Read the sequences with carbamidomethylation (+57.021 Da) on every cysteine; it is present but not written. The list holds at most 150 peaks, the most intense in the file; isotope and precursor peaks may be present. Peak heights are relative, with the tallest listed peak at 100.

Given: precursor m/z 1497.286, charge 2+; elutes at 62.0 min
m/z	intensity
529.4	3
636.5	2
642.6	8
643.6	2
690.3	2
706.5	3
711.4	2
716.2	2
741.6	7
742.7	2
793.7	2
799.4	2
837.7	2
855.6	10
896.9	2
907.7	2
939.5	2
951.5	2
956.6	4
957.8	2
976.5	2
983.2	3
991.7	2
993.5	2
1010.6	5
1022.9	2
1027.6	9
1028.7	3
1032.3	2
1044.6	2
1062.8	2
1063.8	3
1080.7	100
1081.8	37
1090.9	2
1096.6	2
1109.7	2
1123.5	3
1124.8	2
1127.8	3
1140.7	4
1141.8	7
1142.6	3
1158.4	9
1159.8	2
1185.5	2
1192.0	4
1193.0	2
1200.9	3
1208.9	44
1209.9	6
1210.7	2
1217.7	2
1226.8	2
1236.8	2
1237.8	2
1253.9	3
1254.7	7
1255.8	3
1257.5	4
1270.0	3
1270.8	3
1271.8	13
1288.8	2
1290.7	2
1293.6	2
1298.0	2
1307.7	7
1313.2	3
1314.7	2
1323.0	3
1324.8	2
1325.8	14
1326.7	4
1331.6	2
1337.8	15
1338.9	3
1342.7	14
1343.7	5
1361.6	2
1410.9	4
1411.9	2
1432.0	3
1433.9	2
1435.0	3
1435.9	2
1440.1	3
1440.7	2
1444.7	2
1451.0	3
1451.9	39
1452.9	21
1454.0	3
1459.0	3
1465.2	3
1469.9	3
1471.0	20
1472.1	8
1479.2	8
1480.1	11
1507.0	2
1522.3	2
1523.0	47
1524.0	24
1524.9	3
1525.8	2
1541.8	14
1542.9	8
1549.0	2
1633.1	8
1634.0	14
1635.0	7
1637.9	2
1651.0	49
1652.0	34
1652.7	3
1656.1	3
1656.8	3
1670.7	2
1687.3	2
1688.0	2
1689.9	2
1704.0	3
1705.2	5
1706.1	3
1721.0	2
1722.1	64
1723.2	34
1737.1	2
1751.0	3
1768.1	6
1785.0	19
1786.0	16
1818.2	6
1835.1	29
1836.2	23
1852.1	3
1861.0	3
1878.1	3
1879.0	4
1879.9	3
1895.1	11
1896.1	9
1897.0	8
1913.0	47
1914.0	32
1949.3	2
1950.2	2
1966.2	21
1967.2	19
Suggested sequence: NNILSQASQAMLAQANQ(deam)QPQNVLQLLR at M+1
Posterior probability: 70%
Also possible: NNILSQASQAMLAQAN(deam)QQPQNVLQLLR at M+1 (20%); none of these (10%)
Protein: Flagellin (hag, P02968); Position in protein: 278-304; Species: Bacillus subtilis
Identified fragments for the leading candidate: [(529.4, "y(4)"), (837.7, "y(7)-H2O"), (855.6, "y(7)"), (956.6, "b(9)"), (957.8, "b(9) iso1"), (1010.6, "b(10)-NH3"), (1027.6, "b(10)"), (1028.7, "b(10) iso1"), (1063.8, "y(9)-NH3"), (1080.7, "y(9)"), (1081.8, "y(9) iso1"), (1140.7, "b(11)-H2O"), (1141.8, "b(11)-NH3"), (1142.6, "b(11)-NH3 iso1"), (1208.9, "y(10)"), (1209.9, "y(10) iso1"), (1253.9, "b(12)-H2O"), (1254.7, "b(12)-NH3"), (1255.8, "b(12)-NH3 iso1"), (1271.8, "b(12)"), (1324.8, "b(13)-H2O"), (1325.8, "b(13)-NH3"), (1326.7, "b(13)-NH3 iso1"), (1337.8, "y(11)"), (1338.9, "y(11) iso1"), (1342.7, "b(13)"), (1343.7, "b(13) iso1"), (1433.9, "y(12)-H2O"), (1435.0, "y(12)-NH3"), (1435.9, "y(12)-NH3 iso1"), (1451.9, "y(12)"), (1471.0, "b(14)"), (1472.1, "b(14) iso1"), (1523.0, "y(13)"), (1524.0, "y(13) iso1"), (1541.8, "b(15)"), (1542.9, "b(15) iso1"), (1633.1, "y(14)-H2O"), (1634.0, "y(14)-NH3"), (1635.0, "y(14)-NH3 iso1"), (1651.0, "y(14)"), (1652.0, "y(14) iso1"), (1704.0, "y(15)-H2O"), (1722.1, "y(15)"), (1723.2, "y(15) iso1"), (1785.0, "b(17)"), (1786.0, "b(17) iso1"), (1835.1, "y(16)"), (1836.2, "y(16) iso1"), (1895.1, "b(18)-H2O"), (1896.1, "b(18)-H2O iso1"), (1913.0, "b(18)"), (1914.0, "b(18) iso1"), (1966.2, "y(17)"), (1967.2, "y(17) iso1")]

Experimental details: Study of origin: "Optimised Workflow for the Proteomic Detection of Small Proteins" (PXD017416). Source species: Bacillus subtilis subsp. subtilis str. 168. Sample conditions: strain: 168 trp+; material: cells (intracellular proteins); extract: Lys-C digest; method: LTQ Orbitrap Elite, CID. These are CID spectra. The fragment scans are low resolution (about ±0.5 m/z).